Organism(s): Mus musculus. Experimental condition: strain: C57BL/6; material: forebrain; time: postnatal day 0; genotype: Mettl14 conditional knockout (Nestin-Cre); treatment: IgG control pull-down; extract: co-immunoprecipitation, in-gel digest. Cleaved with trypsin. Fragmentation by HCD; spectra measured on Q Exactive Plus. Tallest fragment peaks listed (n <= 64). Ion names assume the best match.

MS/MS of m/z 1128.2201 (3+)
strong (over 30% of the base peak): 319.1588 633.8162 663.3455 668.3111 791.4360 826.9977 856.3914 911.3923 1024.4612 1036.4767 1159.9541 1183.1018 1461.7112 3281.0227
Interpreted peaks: 319.16 (y2); 633.82 (y9++); 663.35 (b6); 668.31 (y4); 791.44 (b7); 911.39 (y6); 1024.46 (y7)
Possible sequences:
#1 LASYLDKVQALEEANNDLENKIQDWYD[+57.0215]K: 0.35
Precursor neutral mass: 3381.638 Da